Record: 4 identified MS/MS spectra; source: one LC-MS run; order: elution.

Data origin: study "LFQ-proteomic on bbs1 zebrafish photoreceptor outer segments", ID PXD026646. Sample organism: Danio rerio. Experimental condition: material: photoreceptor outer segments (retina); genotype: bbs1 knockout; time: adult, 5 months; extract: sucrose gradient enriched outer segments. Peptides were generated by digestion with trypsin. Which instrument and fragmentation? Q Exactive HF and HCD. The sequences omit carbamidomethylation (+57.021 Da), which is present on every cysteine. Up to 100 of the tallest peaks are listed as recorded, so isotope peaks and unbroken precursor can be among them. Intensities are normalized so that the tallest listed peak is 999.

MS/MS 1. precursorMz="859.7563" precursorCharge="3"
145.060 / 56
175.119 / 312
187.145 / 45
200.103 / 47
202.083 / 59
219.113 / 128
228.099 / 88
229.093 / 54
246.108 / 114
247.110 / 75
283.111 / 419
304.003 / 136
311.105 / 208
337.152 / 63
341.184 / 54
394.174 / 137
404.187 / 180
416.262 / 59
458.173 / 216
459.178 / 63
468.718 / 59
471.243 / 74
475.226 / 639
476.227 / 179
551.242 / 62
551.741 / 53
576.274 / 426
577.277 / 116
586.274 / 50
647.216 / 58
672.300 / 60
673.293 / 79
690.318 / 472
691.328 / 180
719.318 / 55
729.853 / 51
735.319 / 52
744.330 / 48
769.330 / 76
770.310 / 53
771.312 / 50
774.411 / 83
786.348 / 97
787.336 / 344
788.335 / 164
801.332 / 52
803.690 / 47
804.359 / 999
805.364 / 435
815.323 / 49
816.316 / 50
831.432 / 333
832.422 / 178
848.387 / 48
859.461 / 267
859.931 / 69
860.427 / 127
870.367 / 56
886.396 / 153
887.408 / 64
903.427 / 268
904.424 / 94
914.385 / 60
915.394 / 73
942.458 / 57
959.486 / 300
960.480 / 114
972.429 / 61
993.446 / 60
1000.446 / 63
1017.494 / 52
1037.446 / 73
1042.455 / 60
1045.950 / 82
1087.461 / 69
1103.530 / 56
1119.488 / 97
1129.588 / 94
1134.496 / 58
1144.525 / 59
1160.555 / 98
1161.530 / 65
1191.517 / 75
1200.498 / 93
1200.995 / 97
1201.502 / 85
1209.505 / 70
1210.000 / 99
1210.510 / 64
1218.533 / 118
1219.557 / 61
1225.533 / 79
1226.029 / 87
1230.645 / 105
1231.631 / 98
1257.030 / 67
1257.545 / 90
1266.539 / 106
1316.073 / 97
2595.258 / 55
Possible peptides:
* HFSLANNSTM(ox)VQTGIQGGATEVAAR picked at isotope +1 (prob. 90%)
Calculated monoisotopic mass: 2575.2449 Da
Taxon: Danio rerio
Fragment annotation: 175.119 -> y1, 416.262 -> y4, 471.243 -> y10-H2O++, 551.242 -> b10-H2O++, 551.741 -> b10-H2O++ isotope, 744.330 -> b14-NH3++, 774.411 -> y8, 831.432 -> y9, 942.458 -> y10-NH3, 959.486 -> y10, 1119.488 -> b10, 1129.588 -> y12, 1230.645 -> y13

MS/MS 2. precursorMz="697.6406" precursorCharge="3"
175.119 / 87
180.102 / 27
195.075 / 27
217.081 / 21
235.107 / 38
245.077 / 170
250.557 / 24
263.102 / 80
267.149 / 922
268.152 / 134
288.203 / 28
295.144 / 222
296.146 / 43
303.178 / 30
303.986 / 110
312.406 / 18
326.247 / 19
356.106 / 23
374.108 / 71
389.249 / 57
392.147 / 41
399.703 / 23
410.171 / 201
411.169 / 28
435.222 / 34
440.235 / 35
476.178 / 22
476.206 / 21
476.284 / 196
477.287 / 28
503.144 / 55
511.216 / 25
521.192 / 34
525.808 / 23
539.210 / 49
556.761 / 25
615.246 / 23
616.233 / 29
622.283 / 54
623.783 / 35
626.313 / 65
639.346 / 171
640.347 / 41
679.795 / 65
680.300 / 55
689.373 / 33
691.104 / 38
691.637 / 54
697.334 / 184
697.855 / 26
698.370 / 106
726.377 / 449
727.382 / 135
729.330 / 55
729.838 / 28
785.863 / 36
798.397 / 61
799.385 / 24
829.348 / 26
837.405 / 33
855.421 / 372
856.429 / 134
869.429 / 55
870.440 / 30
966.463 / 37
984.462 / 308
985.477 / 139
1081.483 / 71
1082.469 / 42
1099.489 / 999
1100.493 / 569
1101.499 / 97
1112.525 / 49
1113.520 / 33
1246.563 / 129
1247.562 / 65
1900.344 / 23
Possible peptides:
* QM(ox)DELVDMGGEATAWHQR picked at isotope +1 (prob. 99%)
Calculated monoisotopic mass: 2088.8993 Da
Taxon: Danio rerio
Fragment annotation: 175.119 -> y1, 303.178 -> y2, 399.703 -> y6++, 435.222 -> y7++, 440.235 -> y3, 503.144 -> b4-NH3, 556.761 -> y10++, 615.246 -> b5-H2O, 616.233 -> b5-NH3, 622.283 -> y11++, 626.313 -> y4, 679.795 -> y12++, 680.300 -> y12++ isotope, 691.637 -> precursor-NH3+++, 729.330 -> y13++, 729.838 -> y13++ isotope, 798.397 -> y6, 869.429 -> y7, 870.440 -> y7 isotope, 1112.525 -> y10, 1113.520 -> y10 isotope

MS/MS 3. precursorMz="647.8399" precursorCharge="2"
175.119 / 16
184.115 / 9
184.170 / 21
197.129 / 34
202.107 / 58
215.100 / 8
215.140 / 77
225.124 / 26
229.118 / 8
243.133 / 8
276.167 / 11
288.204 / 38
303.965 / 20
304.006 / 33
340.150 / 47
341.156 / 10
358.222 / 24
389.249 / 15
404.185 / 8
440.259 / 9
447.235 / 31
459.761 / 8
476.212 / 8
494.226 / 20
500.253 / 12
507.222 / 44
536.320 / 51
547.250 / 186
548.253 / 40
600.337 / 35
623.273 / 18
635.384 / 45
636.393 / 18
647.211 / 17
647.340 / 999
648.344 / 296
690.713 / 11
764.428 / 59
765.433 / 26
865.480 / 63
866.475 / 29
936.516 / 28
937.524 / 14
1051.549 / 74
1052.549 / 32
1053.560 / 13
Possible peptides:
* ELDATEVFLTR picked at isotope +1 (prob. 99%)
Calculated monoisotopic mass: 1292.6612 Da
Taxon: Danio rerio
Fragment annotation: 175.119 -> y1, 215.140 -> a2, 225.124 -> b2-H2O, 229.118 -> internal LD, 243.133 -> b2, 276.167 -> y2, 340.150 -> b3-H2O, 341.156 -> b3-H2O isotope, 389.249 -> y3, 459.761 -> y8-H2O++, 536.320 -> y4, 635.384 -> y5, 636.393 -> y5 isotope, 647.340 -> precursor++, 764.428 -> y6, 765.433 -> y6 isotope, 865.480 -> y7, 936.516 -> y8, 937.524 -> y8 isotope, 1051.549 -> y9, 1052.549 -> y9 isotope, 1053.560 -> y9 2nd isotope

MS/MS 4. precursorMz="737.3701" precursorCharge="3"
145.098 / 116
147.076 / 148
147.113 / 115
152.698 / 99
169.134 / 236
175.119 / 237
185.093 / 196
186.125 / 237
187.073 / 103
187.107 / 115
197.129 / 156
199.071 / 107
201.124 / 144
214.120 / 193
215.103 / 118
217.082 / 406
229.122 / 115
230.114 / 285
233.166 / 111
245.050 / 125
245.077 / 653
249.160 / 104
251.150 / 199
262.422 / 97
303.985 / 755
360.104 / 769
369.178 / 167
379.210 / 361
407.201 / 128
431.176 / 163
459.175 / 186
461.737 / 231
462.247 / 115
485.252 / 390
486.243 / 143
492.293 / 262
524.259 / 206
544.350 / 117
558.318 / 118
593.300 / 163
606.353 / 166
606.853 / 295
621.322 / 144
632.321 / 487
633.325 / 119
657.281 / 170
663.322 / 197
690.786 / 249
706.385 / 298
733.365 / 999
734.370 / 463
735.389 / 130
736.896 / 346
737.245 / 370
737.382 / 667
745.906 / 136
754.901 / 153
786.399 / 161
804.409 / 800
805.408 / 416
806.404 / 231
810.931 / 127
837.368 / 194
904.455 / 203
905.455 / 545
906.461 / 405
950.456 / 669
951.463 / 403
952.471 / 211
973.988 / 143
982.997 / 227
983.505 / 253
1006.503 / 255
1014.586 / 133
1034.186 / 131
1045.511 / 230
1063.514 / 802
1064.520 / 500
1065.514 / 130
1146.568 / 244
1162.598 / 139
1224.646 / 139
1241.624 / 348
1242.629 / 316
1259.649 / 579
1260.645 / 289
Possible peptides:
* DEDVLQHLPVGTTATFYFR picked at isotope +1 (prob. 99%)
Calculated monoisotopic mass: 2208.0851 Da
Taxon: Danio rerio
Fragment annotation: 169.134 -> internal PV-CO, 175.119 -> y1, 187.107 -> internal DV-CO, 197.129 -> internal PV, 215.103 -> internal DV, 217.082 -> a2, 245.077 -> b2, 251.150 -> internal HL, 360.104 -> b3, 379.210 -> internal LQH, 431.176 -> a4, 459.175 -> b4, 485.252 -> y3, 492.293 -> internal LQHL, 524.259 -> b9++, 593.300 -> b11-H2O++, 621.322 -> y11-H2O++, 632.321 -> y4, 633.325 -> y4 isotope, 733.365 -> y5, 734.370 -> y5 isotope, 786.399 -> y6-H2O, 804.409 -> y6, 805.408 -> y6 isotope, 837.368 -> b7, 905.455 -> y7, 906.461 -> y7 isotope, 950.456 -> b8, 951.463 -> b8 isotope, 952.471 -> b8 2nd isotope, 982.997 -> y17++, 983.505 -> y17++ isotope, 1006.503 -> y8, 1045.511 -> y9-H2O, 1063.514 -> y9, 1064.520 -> y9 isotope, 1065.514 -> y9 2nd isotope, 1146.568 -> b10, 1162.598 -> y10, 1241.624 -> y11-H2O, 1242.629 -> y11-H2O isotope, 1259.649 -> y11, 1260.645 -> y11 isotope